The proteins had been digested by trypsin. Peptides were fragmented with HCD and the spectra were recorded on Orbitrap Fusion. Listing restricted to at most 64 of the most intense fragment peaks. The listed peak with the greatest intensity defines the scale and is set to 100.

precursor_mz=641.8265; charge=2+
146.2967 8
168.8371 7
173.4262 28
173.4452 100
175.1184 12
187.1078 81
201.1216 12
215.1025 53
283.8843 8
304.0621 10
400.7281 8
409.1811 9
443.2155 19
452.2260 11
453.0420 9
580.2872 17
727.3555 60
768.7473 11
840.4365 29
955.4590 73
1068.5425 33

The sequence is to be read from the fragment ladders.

Given a precursor m/z of 641.8265 and a charge of 2+, the neutral mass equals 1281.638 Da.

Series: y; read from: C-terminus; start: water plus a proton (19.018):
y1 175.1184: +156.1006 = R
y3 452.2260: +277.1076 = a gap (could be N + Y, in either order)
y4 580.2872: +128.0612 = Q
y5 727.3555: +147.0683 = F
y6 840.4365: +113.0810 = L/I
y7 955.4590: +115.0225 = D
y8 1068.5425: +113.0835 = L/I
Last y ion to MH+: 214.10 = a gap (could be D + V, in either order)

Reading the b ions from the N-terminus, with a proton (1.007) as the start:
b2 215.1025: +214.0952 = a gap (could be D + V, in either order)
b4 443.2155: +228.1130 = a gap (could be D + L/I, or E + V, or M + P, in either order)

These steps get as far as (214.0952 Da)LDLFQ(277.1076 Da)R, leaving the gaps open. Each L may be isoleucine.

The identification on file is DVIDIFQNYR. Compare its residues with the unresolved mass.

Gap 214.0952 -> DV (214.095)
Gap 277.1076 -> NY (277.106)
Calculated mass 1281.635 Da; observed 1281.638 Da.

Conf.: firm, 99%
Fragment matches:
- y1, 175.1184
- a2, 187.1078
- b2, 215.1025
- b4, 443.2155
- y3, 452.2260
- y4, 580.2872
- y5, 727.3555
- y6, 840.4365
- y7, 955.4590
- y8, 1068.5425